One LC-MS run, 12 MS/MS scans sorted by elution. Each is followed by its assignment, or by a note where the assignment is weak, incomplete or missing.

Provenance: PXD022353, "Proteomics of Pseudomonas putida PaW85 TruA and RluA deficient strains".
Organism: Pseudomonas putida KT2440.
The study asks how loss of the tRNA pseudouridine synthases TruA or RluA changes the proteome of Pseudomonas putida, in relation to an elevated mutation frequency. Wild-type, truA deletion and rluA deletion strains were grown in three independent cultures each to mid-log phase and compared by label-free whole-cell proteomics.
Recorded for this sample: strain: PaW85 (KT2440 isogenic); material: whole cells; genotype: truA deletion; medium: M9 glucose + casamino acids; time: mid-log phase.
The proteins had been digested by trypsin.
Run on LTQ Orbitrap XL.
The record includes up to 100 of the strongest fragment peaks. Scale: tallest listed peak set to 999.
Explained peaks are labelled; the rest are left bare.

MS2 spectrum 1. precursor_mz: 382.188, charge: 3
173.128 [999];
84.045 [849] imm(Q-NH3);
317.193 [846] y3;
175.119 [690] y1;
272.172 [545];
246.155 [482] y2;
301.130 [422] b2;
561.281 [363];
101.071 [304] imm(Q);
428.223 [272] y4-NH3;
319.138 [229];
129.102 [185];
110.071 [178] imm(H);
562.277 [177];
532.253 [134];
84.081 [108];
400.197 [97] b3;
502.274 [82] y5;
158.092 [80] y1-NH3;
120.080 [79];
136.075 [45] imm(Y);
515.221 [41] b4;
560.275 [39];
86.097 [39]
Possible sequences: {"YHVDQGQAAR": "99%"}
PTMs: none
Measured neutral mass: 1143.542 Da
Stretches of unproven order: Y1-H2, G6-Q7

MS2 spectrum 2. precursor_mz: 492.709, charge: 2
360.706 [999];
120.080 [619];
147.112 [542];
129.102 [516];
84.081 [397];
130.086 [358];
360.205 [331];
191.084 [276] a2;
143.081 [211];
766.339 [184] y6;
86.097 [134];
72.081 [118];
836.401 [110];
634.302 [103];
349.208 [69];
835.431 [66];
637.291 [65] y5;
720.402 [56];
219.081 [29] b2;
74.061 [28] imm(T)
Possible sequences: {"SMEEMTTR": "90%"}
PTMs: none
Measured neutral mass: 983.403 Da
Stretches of unproven order: S1-M2, E4-R8

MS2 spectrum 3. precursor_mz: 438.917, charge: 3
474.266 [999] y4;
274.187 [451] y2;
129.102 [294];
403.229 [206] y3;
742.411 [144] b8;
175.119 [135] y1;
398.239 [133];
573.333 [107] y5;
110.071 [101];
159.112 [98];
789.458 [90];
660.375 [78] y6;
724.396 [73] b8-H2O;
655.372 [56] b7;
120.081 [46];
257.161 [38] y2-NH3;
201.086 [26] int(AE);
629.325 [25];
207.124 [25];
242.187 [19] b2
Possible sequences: {"LKGALGDSVAEVR": "95%"}
PTMs: none
Measured neutral mass: 1313.729 Da
Stretches of unproven order: L1-K2, G3-D7

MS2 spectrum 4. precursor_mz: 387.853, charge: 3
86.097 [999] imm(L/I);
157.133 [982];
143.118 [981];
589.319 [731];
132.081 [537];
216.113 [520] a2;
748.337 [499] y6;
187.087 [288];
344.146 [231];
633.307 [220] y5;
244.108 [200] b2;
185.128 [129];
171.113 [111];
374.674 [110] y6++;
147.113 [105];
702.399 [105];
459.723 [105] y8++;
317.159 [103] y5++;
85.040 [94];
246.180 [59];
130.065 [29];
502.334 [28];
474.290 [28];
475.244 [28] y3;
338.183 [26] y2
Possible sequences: {"GWGIDGTHYR": "99%"}
PTMs: none
Measured neutral mass: 1160.537 Da
Stretches of unproven order: G1-W2, G3-I4, G6-T7, Y9-R10

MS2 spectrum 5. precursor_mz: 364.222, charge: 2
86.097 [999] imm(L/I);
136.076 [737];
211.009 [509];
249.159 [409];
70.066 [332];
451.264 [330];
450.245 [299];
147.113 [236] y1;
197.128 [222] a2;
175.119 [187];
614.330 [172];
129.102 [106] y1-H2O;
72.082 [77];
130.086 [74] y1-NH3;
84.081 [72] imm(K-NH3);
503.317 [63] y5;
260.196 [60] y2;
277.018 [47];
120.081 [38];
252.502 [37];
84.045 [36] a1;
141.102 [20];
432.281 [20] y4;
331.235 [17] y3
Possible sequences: {"[-17.0265]-QLATAIK": "99%"}
PTMs: cyclisation to pyroglutamate on the N-terminus
Measured neutral mass: 726.429 Da
Stretches of unproven order: Q1-L2

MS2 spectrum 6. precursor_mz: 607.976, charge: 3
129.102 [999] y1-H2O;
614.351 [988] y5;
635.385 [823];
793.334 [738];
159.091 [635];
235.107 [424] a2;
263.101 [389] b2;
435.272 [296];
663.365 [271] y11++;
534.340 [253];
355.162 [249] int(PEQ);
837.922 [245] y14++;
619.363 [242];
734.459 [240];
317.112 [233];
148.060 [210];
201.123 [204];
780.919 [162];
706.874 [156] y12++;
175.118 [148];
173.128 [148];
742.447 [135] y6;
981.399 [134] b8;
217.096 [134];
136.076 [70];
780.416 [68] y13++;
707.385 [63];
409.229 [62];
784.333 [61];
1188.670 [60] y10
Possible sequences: {"FDFSHFEAVKPEQIK": "50%", "FDFSHFEAVKPEQLK": "50%"}
Mass alone cannot separate the I and L versions.
Measured neutral mass: 1820.906 Da
Probable co-eluting peptide: MC[+57.0215]ATGHRPIC[+57.0215]QDTGIVTVFIR (4+), giving 175.118 (y1), 435.272 (y3), 534.340 (y4), 635.385 (y5), 734.459 (y6)

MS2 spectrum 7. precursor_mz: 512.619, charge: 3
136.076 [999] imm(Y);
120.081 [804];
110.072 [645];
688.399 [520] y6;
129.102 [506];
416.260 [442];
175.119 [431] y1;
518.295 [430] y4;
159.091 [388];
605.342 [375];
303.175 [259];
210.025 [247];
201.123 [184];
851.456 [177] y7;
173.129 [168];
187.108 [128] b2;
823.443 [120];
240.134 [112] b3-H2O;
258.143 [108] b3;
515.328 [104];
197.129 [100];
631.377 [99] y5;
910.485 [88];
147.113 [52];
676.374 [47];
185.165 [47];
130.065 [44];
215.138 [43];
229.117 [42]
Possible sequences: {"VSAVISQYGLTIER": "99%"}
PTMs: none
Measured neutral mass: 1534.835 Da
Stretches of unproven order: V1-S2, V4-Q7, T11-E13
Probable co-eluting peptide: ISFAPVFSR (2+), giving 201.123 (b2), 605.342 (y5), 676.374 (y6), 823.443 (y7), 910.485 (y8)

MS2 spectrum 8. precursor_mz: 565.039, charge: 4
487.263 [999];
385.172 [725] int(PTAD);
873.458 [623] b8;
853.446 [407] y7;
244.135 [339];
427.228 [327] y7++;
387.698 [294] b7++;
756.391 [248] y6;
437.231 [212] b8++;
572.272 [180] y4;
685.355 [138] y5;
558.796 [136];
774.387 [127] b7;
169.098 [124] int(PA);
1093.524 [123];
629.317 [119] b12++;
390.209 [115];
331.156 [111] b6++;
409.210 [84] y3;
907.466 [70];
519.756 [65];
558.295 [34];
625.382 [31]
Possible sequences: {"HGLSHELVPTADFPALYFDK": "90%"}
PTMs: none
Measured neutral mass: 2256.127 Da
Stretches of unproven order: H1-E6, P9-D12, F18-K20

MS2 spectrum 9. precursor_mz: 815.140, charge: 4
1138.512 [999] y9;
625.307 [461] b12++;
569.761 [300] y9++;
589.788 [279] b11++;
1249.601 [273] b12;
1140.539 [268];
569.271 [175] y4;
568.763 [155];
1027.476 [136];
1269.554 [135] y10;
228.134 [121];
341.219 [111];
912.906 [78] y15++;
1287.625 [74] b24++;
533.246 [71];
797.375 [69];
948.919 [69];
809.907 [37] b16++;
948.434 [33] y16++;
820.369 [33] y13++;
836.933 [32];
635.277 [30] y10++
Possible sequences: {"LPVAIHSDSEEALANALEQMPEDLDEHQR": "90%"}
PTMs: none
Measured neutral mass: 3256.531 Da
Stretches of unproven order: L1-E11, N15-A16, L17-Q19, P21-L24, E26-R29

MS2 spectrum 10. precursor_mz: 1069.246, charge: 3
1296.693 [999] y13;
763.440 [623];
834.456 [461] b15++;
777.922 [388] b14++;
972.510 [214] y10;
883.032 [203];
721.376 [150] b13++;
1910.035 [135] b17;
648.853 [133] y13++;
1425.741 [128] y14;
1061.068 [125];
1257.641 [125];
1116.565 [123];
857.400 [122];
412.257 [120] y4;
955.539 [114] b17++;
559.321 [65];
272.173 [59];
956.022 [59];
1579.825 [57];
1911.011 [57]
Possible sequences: {"IFKNDAEPRDIAAIILEPVQGEGGFLPAPK": "30%", "IFKNDAEPRDIAAIIIEPVQGEGGFLPAPK": "30%"}
Mass alone cannot separate the I and L versions.
Measured neutral mass: 3204.716 Da

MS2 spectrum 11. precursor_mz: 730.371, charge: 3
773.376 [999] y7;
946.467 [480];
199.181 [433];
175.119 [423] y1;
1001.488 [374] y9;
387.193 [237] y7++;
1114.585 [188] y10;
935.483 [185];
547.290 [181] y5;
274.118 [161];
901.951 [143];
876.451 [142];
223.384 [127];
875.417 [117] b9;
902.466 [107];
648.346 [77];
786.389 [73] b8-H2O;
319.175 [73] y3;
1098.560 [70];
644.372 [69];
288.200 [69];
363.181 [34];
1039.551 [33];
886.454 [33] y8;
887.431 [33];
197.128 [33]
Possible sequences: {"TGAQVFEAASIIDLPELDGSR": "90%"}
PTMs: none
Measured neutral mass: 2188.091 Da
Stretches of unproven order: T1-A9, S10-I11, P15-E16, L17-D18, G19-S20

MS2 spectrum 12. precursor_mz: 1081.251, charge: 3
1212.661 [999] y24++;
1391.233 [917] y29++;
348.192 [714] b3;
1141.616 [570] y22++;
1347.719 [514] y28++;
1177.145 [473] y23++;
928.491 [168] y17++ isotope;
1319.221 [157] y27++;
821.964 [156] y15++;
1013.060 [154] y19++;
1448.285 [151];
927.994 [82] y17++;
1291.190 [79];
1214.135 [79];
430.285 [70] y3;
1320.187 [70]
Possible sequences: {"AIYLSGGGVAAGSLGLPDLGITGLDDVLTDVRR": "90%"}
PTMs: none
Measured neutral mass: 3240.731 Da
Stretches of unproven order: A1-Y3, G7-V9, G12-L14, G15-L16, P17-D18, L19-D30, V31-R33